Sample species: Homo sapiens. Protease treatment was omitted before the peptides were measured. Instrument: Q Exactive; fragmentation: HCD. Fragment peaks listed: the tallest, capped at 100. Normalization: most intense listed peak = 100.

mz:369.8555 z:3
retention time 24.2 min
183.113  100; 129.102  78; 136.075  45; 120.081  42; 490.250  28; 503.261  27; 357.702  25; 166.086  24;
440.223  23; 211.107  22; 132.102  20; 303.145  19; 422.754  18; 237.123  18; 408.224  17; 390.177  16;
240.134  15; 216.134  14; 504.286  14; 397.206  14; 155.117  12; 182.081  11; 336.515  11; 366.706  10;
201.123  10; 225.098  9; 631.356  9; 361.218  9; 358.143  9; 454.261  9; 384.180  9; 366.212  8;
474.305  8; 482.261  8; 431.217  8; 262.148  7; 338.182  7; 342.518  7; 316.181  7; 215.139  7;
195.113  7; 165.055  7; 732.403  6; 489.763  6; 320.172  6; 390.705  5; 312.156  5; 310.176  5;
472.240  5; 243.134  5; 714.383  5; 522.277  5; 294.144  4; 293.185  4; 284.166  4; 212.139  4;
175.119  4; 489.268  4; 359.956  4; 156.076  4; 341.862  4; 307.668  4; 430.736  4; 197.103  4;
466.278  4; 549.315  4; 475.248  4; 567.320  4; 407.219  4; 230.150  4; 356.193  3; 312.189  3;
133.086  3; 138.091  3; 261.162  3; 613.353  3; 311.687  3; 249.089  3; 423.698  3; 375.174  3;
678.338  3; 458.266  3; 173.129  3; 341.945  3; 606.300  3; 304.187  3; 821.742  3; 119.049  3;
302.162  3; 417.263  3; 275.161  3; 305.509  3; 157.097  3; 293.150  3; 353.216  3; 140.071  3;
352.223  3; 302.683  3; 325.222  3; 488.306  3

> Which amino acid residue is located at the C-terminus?
Phenylalanine [F].

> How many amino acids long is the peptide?
9 residues.

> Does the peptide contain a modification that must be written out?
Yes. Modification entry: oxidation on M3.

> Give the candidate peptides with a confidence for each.
EVM[Oxidation]TKLSHF
ID confidence: 99%

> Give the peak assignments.
Imm-F 120.081
y1 166.086
a2 201.123
b2-H2O 211.107
b5-H2O 2+ 294.144
y2 303.145
y5-NH3 2+ 307.668
b3-CH4SO 312.156
y5 2+ 316.181
internal LSH-H2O 320.172
internal LSH 338.182
y6-H2O 2+ 357.702
b3-H2O 358.143
y6 2+ 366.706
y3 390.177
y7-CH4SO 2+ 408.224
y7-H2O 2+ 431.217
y7 2+ 440.223
internal KLSH 466.278
y8 2+ 489.763
y4 503.261
y5 631.356
y6 732.403

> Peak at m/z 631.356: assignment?
The peak at m/z 631.356 belongs to y5, i.e. the last 5 residues (KLSHF), charge 1+.